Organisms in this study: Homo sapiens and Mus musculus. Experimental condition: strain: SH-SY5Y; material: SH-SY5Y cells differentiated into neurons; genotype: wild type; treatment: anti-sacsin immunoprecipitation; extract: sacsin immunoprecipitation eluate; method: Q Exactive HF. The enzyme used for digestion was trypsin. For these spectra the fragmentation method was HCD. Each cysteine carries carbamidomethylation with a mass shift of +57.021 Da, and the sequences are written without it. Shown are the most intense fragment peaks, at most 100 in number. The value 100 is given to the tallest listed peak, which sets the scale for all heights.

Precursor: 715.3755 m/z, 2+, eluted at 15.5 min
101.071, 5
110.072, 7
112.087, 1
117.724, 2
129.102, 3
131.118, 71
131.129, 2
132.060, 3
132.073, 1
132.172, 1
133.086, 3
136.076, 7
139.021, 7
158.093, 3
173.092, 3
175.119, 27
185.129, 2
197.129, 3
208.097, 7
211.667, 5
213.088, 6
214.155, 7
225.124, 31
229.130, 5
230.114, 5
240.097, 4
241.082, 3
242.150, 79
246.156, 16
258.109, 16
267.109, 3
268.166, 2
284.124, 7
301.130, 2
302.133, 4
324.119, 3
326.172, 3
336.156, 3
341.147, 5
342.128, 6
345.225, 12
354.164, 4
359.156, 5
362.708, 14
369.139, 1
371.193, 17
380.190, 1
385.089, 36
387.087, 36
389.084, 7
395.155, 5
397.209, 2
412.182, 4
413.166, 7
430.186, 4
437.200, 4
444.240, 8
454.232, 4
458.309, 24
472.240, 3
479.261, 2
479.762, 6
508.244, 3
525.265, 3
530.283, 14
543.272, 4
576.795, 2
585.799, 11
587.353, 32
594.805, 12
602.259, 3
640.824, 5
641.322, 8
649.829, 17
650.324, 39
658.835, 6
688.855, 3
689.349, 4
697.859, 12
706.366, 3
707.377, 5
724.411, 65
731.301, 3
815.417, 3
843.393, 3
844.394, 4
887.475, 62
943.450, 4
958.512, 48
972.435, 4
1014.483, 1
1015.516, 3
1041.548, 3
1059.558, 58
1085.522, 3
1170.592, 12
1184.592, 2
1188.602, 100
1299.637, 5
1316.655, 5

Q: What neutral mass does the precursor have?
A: It comes to 1428.736 Da, via (m/z − 1.00728) × 2.

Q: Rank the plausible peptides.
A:
  LQETAYHELVAR | 99%

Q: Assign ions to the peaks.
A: 175.119 [y1], 246.156 [y2], 345.225 [y3], 458.309 [y4], 587.353 [y5], 724.411 [y6], 362.708 [y6++], 887.475 [y7], 444.240 [y7++], 958.512 [y8], 479.762 [y8++], 1059.558 [y9], 530.283 [y9++], 1188.602 [y10], 594.805 [y10++], 1316.655 [y11], 658.835 [y11++], 242.150 [b2], 371.193 [b3], 472.240 [b4], 843.393 [b7], 972.435 [b8], 1085.522 [b9], 1184.592 [b10], 158.093 [y1-NH3], 229.130 [y2-NH3], 707.377 [y6-NH3], 1041.548 [y9-H2O], 1170.592 [y10-H2O], 585.799 [y10-H2O++], 1299.637 [y11-NH3], 649.829 [y11-H2O++], 650.324 [y11-NH3++], 225.124 [b2-NH3], 354.164 [b3-NH3], 454.232 [b4-H2O], 525.265 [b5-H2O], 214.155 [a2], 706.366 [parent-H2O++], 173.092 [internal TA], 230.114 [internal QE-CO], 240.097 [internal QE-H2O], 258.109 [internal QE], 267.109 [internal HE], 284.124 [internal ETA-H2O], 301.130 [internal YH], 302.133 [internal ETA], 336.156 [internal TAY], 341.147 [internal QET-H2O], 359.156 [internal QET], 380.190 [internal HEL], 479.261 [internal HELV], 101.071 [imm(Q)], 110.072 [imm(H)], 112.087 [imm(R-NH3)], 136.076 [imm(Y)]